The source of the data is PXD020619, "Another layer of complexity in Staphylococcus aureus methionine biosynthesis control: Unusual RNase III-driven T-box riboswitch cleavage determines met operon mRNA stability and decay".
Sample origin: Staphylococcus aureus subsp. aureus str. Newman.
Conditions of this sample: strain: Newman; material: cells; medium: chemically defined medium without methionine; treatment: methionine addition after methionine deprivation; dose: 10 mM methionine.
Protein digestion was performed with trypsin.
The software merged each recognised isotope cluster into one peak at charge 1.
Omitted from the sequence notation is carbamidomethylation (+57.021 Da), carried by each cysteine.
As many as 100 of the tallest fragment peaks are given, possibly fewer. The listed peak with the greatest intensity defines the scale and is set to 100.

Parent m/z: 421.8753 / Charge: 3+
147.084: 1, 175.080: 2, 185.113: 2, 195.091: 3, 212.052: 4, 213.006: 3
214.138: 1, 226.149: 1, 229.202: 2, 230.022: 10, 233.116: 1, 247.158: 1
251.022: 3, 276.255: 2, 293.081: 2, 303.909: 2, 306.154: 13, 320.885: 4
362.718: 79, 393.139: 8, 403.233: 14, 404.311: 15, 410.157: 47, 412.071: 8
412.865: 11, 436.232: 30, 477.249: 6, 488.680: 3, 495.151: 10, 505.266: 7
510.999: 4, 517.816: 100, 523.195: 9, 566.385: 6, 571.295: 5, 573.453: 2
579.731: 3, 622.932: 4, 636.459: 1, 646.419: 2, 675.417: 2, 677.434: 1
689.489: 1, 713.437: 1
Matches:
  DNYFIHAIDR, 0.90
Modifications: none
Molecular formula: C57H82N16O17
Precursor error: -0.2 ppm
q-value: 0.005
Species: Staphylococcus aureus
Observed mass: 1262.604 Da
Residues the ladder does not order: D1-Y3, H6-A7, I8-R10
Fragment annotation: y3 +IDR (403.23), y5++ +HA (306.15), y6++ +I (362.72), y7++ +F (436.23), b3 +DNY (393.14), b4-NH3 (523.20)